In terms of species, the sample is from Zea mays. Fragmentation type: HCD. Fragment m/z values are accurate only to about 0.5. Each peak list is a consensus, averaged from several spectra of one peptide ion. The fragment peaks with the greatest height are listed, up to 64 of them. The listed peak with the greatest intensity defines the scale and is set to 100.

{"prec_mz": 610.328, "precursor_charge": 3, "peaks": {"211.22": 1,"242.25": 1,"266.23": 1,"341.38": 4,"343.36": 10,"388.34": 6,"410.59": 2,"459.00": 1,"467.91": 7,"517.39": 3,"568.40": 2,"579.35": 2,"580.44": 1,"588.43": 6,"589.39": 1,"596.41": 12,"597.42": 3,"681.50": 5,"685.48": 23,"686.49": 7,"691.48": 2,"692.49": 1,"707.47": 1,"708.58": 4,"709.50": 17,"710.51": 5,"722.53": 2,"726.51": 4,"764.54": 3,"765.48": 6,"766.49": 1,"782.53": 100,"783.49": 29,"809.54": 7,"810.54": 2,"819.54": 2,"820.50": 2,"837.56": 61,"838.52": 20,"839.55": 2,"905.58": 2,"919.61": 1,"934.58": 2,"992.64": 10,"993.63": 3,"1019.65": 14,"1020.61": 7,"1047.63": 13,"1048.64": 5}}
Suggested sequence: ERFYLQPLPPAEAAAR
Confidence in the match: high, 99%
Alternatives: none in contention
Theoretical neutral mass: 1827.9632 Da; Species: Zea mays; Order taken from the database: E1-Y4, A13-R16
Interpreted peaks:
- y7++, 343.36
- y4, 388.34
- b7++, 467.91
- y5, 517.39
- y6, 588.43
- y6 M+1, 589.39
- b4, 596.41
- b4 M+1, 597.42
- a5, 681.50
- y7, 685.48
- y7 M+1, 686.49
- b5-H2O, 691.48
- b5-H2O M+1, 692.49
- b5, 709.50
- b5 M+1, 710.51
- y8-NH3, 765.48
- y8-NH3 M+1, 766.49
- y8, 782.53
- y8 M+1, 783.49
- a6, 809.54
- b6, 837.56
- b6 M+1, 838.52
- b7, 934.58
- y10, 992.64
- y10 M+1, 993.63
- a8, 1019.65
- b8, 1047.63
- b8 M+1, 1048.64